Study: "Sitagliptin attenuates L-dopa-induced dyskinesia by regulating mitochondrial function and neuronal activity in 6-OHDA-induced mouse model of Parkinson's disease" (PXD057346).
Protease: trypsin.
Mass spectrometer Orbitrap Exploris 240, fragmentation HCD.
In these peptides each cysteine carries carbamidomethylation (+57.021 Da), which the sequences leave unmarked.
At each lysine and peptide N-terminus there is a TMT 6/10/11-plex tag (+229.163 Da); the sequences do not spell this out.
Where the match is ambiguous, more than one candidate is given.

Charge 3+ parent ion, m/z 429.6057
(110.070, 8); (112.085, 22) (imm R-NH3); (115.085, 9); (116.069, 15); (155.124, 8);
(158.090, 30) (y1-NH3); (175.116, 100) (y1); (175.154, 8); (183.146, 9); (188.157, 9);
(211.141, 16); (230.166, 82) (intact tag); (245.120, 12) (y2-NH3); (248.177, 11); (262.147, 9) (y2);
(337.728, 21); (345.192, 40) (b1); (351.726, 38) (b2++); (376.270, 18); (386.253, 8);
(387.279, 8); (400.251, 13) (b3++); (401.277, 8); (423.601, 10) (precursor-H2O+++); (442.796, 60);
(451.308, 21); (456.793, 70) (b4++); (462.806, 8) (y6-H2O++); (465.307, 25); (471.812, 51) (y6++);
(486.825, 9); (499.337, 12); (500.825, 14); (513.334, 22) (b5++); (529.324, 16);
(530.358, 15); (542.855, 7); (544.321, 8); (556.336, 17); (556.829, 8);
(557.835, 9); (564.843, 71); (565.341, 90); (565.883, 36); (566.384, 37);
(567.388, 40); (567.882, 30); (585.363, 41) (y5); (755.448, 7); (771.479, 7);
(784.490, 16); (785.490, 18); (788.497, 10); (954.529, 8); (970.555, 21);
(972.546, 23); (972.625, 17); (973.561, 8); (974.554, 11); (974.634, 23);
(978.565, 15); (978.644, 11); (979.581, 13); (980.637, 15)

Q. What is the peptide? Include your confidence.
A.
- DKPLISR - confident